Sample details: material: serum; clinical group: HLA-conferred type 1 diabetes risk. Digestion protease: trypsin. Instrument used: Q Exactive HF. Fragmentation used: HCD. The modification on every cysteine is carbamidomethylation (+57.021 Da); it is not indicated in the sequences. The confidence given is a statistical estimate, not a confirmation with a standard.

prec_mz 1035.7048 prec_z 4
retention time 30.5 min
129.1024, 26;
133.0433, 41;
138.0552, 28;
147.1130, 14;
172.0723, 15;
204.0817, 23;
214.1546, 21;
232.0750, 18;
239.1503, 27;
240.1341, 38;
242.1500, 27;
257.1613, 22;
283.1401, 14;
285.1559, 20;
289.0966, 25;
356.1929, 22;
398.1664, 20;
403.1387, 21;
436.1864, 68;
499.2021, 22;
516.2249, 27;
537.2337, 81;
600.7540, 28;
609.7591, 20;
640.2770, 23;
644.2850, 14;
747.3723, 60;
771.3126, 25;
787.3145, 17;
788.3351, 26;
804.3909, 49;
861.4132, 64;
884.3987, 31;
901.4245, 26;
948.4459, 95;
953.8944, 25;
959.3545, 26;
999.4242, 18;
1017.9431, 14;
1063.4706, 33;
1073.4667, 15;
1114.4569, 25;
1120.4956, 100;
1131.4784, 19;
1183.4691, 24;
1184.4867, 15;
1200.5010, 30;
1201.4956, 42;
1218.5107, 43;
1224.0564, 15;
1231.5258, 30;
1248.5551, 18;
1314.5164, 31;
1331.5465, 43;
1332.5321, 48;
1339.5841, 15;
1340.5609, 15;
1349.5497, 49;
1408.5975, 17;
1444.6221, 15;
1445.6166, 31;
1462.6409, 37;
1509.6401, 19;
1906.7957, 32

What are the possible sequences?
{"QLYDHMIDDSMICAGNLQKPGQDTCQGDSGGPLTCEK": "firm"}

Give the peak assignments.
1120.4956 -> y11; 948.4459 -> y9; 537.2337 -> y4; 436.1864 -> y3; 861.4132 -> y8; 747.3723 -> y6; 1349.5497 -> b11; 804.3909 -> y7; 1332.5321 -> b11-NH3; 1218.5107 -> b10; 1331.5465 -> b11-H2O; 1201.4956 -> b10-H2O isotope; 133.0433 -> imm C(cam); 1462.6409 -> b12; 1063.4706 -> y10; 1906.7957 -> y18; 1445.6166 -> b12-NH3; 884.3987 -> b7-NH3; 1200.5010 -> b10-H2O; 1231.5258 -> y12-NH3; 600.7540 -> b10-H2O++; 242.1500 -> b2; 129.1024 -> y1-H2O; 788.3351 -> b6; 901.4245 -> b7; 771.3126 -> b6-NH3; 953.8944 -> y18++; 289.0966 -> int. CQ; 1114.4569 -> b9-NH3; 204.0817 -> int. CA-CO; 640.2770 -> b5-NH3; 257.1613 -> int. QK; 356.1929 -> int. NLQ; 403.1387 -> int. CAGN; 214.1546 -> a2; 398.1664 -> int. PGQD; 285.1559 -> int. GNL; 609.7591 -> b10++; 1509.6401 -> y14; 1131.4784 -> b9; 1248.5551 -> y12; 232.0750 -> int. CA; 999.4242 -> b8-NH3; 1224.0564 -> y23++; 1073.4667 -> y20-NH3++; 1444.6221 -> b12-H2O; 1339.5841 -> y25++; 172.0723 -> int. GN; 1017.9431 -> y19++; 147.1130 -> y1; 283.1401 -> int. PGQ

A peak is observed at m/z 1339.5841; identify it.
Ion: y25++. m/z: 1339.5841. Corresponds to the last 25 residues (CAGNLQKPGQDTCQGDSGGPLTCEK), charge 2+.

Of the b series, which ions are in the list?
b2, b6, b7, b9, b10, b11 and b12.

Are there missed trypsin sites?
No, none.

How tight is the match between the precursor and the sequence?
Computed m/z 1035.7022, giving +2.5 ppm error.